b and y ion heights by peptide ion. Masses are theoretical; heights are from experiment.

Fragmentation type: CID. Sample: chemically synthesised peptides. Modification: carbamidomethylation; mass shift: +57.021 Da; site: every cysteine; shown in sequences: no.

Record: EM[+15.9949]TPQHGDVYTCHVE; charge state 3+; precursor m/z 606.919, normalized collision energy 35
247.1288 3 y2
277.0853 5 b2
323.1367 10 y5^2
378.1329 2 b3
384.1878 8 y3
399.1660 2 b7^2
404.6683 48 y6^2
454.2025 7 y7^2
456.6794 3 b8^2
475.1857 5 b4
506.2137 8 b9^2
540.2267 3 y9^2
544.2184 31 y4
587.7453 3 b10^2
638.2692 3 b11^2
645.2661 77 y5
672.7855 8 y11^2
721.3119 100 y12^2
771.8357 75 y13^2
786.8139 11 b13^2
808.3294 80 y6
836.3481 20 b14^2
907.3978 10 y7
912.3516 2 b8
1079.4463 3 y9

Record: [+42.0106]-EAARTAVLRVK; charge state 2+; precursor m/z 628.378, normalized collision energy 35
243.0975 4 b2
246.1812 1 y2
314.1347 2 b3
321.6639 2 b6^2
402.2823 3 y3
470.2358 8 b4
505.7907 46 b9^2
507.3326 2 y9^2
515.3664 60 y4
542.8511 100 y10^2
555.3250 15 b10^2
571.2834 3 b5
614.4348 4 y5
642.3206 2 b6
685.4719 6 y6
741.3890 7 b7
786.5196 13 y7
854.4730 7 b8

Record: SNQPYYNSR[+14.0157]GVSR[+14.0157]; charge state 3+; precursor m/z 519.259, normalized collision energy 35
202.0822 4 b2
330.1408 8 b3
345.2063 1 y6^2
402.2278 2 y7^2
483.7594 2 y8^2
565.2911 3 y9^2
613.8174 100 y10^2
677.8467 10 y11^2

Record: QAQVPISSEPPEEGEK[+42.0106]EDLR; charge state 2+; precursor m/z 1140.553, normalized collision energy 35
328.1616 1 b3
403.2299 1 y3
427.2299 6 b4
532.2725 1 y4
637.3668 3 b6
670.8201 2 y11^2
702.3781 4 y5
724.3988 2 b7
778.8574 1 y13^2
811.4308 2 b8
822.3734 2 y14^2
831.4207 1 y6
878.9154 4 y15^2
888.4421 12 y7
927.4418 23 y16^2
940.4734 19 b9
976.9760 13 y17^2
1017.4847 6 y8
1037.5262 1 b10
1041.0052 2 y18^2
1053.4973 2 b19^2
1076.5238 8 y19^2
1243.5801 5 y10
1263.6216 2 b12
1340.6328 100 y11
1392.6642 3 b13
1469.6754 7 y12
1556.7075 6 y13
1643.7395 16 y14
1853.8763 28 y16
1952.9447 3 y17
1992.9033 2 b18

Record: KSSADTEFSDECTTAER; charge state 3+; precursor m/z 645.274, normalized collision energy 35
245.1188 6 b5^2
289.1506 6 y5^2
304.1616 28 y2
360.1639 11 b7^2
369.1660 22 y6^2
374.2034 6 b4
375.1987 54 y3
433.6982 15 b8^2
476.2463 81 y4
477.2142 39 b9^2
489.2303 9 b5
491.2007 20 y8^2
534.7277 63 b10^2
577.2940 100 y5
590.2780 44 b6
599.2490 76 b11^2
608.2510 24 y10^2
672.7723 4 y11^2
679.2643 65 b12^2
719.3206 52 b7
723.2961 9 y12^2
729.7881 44 b13^2
737.3246 89 y6
780.3120 33 b14^2
815.8305 17 b15^2
816.3281 56 y14^2
859.8441 4 y15^2
866.3672 57 y7
880.3518 46 b16^2
903.3602 2 y16^2
953.4211 24 b9
981.3942 20 y8
1068.4480 30 b10
1197.4906 17 b11

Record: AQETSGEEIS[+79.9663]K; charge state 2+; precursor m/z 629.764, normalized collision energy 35
200.1030 58 b2
314.1112 22 y2
329.1456 76 b3
343.1439 6 y5^2
371.6546 4 y6^2
415.1706 14 y7^2
427.1952 16 y3
430.1932 23 b4
465.6944 15 y8^2
517.2253 14 b5
530.2157 19 y9^2
556.2378 59 y4
574.2467 10 b6
594.2450 18 y10^2
685.2804 16 y5
703.2893 14 b7
742.3019 57 y6
829.3339 61 y7
832.3319 51 b8
930.3816 98 y8
945.4160 34 b9
1059.4242 100 y9
1112.4143 36 b10

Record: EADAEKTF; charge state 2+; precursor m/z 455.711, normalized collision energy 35
166.0863 66 y1
201.0870 9 b2
267.1339 18 y2
298.1579 16 y5^2
316.1139 11 b3
355.6714 12 y6^2
373.1718 9 b7^2
387.1510 2 b4
391.1900 4 y7^2
395.2289 100 y3
516.1936 4 b5
524.2715 41 y4
595.3086 16 y5
644.2886 4 b6
710.3356 20 y6
745.3363 11 b7

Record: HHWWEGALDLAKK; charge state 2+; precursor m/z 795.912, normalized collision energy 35
275.1251 32 b2
346.2449 2 y3
452.6961 1 b7^2
459.3289 15 y4
461.2044 7 b3
509.2381 1 b8^2
566.7516 7 b9^2
574.3559 5 y5
623.2936 7 b10^2
647.2838 5 b4
658.8122 8 b11^2
687.4399 5 y6
722.8597 9 b12^2
727.3830 81 y12^2
758.4771 5 y7
776.3263 11 b5
815.4985 14 y8
833.3478 2 b6
904.3849 4 b7
944.5411 11 y9
1017.4689 5 b8
1130.6205 38 y10
1132.4958 20 b9
1245.5800 7 b10
1316.6171 100 b11
1444.7120 4 b12
1453.7587 1 y12